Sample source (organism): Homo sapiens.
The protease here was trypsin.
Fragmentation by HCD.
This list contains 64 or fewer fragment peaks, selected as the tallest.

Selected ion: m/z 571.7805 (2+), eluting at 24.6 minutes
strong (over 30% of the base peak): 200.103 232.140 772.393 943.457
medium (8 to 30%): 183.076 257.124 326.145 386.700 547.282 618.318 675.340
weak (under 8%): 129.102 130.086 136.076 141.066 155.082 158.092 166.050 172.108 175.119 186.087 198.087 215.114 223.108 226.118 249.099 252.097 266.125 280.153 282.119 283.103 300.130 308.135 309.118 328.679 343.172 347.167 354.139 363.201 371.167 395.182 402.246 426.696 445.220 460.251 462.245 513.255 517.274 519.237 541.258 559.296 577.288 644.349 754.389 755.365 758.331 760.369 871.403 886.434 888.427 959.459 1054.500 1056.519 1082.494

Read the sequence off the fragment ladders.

Precursor record: m/z 571.7805 | charge 2+ | neutral mass 1141.546 Da.

y ions in order from the C-terminus, measured from water plus a proton (19.018):
y1 175.119: +156.101 = R
y2 232.140: +57.021 = G
y3 347.167: +115.027 = D
y4 460.251: +113.084 = L/I
y5 547.282: +87.031 = S
y6 618.318: +71.036 = A
y7 675.340: +57.022 = G
y8 772.393: +97.053 = P
y9 886.434: +114.041 = N
y10 943.457: +57.023 = G
Last y ion to whole peptide (MH+): 199.10 = tentatively A + Q, order unknown

With a proton (1.007) as the starting point, the b ladder from the N-terminus reads:
b2 200.103: +199.096 = tentatively A + Q, order unknown
b3 257.124: +57.021 = G
b4 371.167: +114.043 = N

Together the steps give [199.096 Da]GNPGASLDGR, with each open stretch written as its mass. Read L as L or I.

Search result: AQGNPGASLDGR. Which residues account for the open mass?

199.096: AQ, 199.096 by calculation
The peptide's calculated mass is 1141.548 Da.

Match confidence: 0.99
Peak identities:
y1	175.12
y2	232.14
y3	347.17
y4	460.25
y5	547.28
y6	618.32
y7	675.34
y8	772.39
y8^2+	386.70
y9	886.43
y10	943.46
b2	200.10
b3	257.12
b4	371.17
y1-NH3	158.09
y2-NH3	215.11
y8-H2O	754.39
y8-NH3	755.37
b2-NH3	183.08
b4-NH3	354.14
a2	172.11
a4	343.17
int. PG	155.08
int. QG	186.09
int. PGA	226.12
int. QGN	300.13
int. GNPG	326.15
int. PGASLD	541.26